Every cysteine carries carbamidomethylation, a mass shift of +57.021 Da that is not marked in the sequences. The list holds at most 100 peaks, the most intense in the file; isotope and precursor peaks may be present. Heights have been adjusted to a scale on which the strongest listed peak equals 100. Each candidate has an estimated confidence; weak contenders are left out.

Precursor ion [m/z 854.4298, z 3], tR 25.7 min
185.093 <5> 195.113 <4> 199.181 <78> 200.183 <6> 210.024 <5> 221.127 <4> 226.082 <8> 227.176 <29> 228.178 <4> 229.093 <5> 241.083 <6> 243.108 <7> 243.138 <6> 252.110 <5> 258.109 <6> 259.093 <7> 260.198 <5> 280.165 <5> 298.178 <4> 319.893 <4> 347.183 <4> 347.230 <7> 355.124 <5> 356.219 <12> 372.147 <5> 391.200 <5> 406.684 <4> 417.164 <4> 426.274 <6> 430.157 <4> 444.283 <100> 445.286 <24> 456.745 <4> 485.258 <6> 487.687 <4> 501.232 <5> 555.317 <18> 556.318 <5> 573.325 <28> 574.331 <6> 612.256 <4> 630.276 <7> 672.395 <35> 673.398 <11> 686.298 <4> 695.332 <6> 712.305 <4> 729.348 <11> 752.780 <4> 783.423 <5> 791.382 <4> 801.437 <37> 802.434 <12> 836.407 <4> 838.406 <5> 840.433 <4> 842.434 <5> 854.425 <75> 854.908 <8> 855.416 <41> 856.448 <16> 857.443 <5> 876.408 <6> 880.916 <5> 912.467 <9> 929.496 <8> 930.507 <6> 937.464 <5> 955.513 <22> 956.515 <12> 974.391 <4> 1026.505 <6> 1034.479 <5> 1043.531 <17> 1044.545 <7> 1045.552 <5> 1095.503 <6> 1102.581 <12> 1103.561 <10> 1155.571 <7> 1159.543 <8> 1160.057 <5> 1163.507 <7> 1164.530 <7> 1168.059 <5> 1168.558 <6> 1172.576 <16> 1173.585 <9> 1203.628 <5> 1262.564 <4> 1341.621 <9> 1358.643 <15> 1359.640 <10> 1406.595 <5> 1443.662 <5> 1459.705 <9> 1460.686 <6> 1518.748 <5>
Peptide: IIEENKEVFTGEENQEVEPSIK
Chance of being right: 0.99
PTMs: none
Formula: C111H177N27O42
Precursor mass error: +5.1 ppm
Share of listed intensity explained: 73%
Observed mass: 2560.268 Da
Peptide ends: one end was not made by the enzyme
Stretches of unproven order: N5-E7, G11-E12, I21-K22
Assignments: 260.198: y2, 347.230: y3, 444.283: y4, 573.325: y5, 672.395: y6, 801.437: y7, 929.496: y8, 1043.531: y9, 1172.576: y10, 1358.643: y12, 1459.705: y13, 1168.059: y20++, 227.176: b2, 356.219: b3, 485.258: b4, 856.448: b7, 955.513: b8, 1102.581: b9, 1203.628: b10, 1518.748: b13, 880.916: b15++, 426.274: y4-H2O, 555.317: y5-H2O, 783.423: y7-H2O, 912.467: y8-NH3, 1026.505: y9-NH3, 1341.621: y12-NH3, 1159.543: y20-NH3++, 199.181: a2, 854.425: precursor+++, 185.093: internal PS, 241.083: internal EE-H2O, 243.108: internal NQ, 258.109: internal QE, 259.093: internal EE, 280.165: internal PSI-H2O, 298.178: internal PSI, 417.164: internal TGEE, 430.157: internal GEEN, 501.232: internal EENK, 200.183: a2 13C, 228.178: b2 13C, 445.286: y4 13C, 556.318: y5-H2O 13C, 574.331: y5 13C, 673.398: y6 13C, 802.434: y7 13C, 930.507: y8 13C, 956.515: b8 13C, 1168.558: y20++ 13C, 1173.585: y10 13C, 1359.640: y12 13C

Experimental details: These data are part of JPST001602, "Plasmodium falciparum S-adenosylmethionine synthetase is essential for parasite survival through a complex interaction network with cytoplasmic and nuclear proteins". Sample conditions: organism: Plasmodium falciparum; strain: NF54; extract: streptavidin pull-down of biotinylated proteins; method: nanoLC-MS/MS Orbitrap Exploris 480 DDA positive mode. The digest was prepared with trypsin. Ions fragmented via HCD.